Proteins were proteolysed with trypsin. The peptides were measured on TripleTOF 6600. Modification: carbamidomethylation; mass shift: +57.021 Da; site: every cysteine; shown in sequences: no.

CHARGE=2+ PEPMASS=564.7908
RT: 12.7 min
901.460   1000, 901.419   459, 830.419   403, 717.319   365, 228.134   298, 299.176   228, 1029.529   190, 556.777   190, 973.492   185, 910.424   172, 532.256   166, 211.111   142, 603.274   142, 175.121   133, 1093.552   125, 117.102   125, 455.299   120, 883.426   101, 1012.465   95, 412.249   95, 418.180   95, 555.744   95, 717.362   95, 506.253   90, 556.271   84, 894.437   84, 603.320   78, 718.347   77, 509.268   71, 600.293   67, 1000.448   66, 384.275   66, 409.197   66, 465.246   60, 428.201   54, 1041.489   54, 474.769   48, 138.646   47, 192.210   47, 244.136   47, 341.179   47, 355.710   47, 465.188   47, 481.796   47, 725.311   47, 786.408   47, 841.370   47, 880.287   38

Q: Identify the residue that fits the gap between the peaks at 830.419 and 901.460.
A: It works out to 71.041, which fits alanine (A) (residue mass 71.037).

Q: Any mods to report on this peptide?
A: No modifications to list.

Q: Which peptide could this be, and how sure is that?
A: VQALNANNER 0.99

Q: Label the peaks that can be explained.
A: y1 175.121 | b2-NH3 211.111 | b2 228.134 | b3 299.176 | b4 412.249 | y9-H2O 2+ 506.253 | b5-NH3 509.268 | y4 532.256 | prec-NH3 2+ 556.271 | y5 603.274 | y6 717.319 | y7 830.419 | y8-H2O 883.426 | y8 901.460 | y9-NH3 1012.465 | y9 1029.529

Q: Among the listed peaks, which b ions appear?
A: b2, b3 and b4.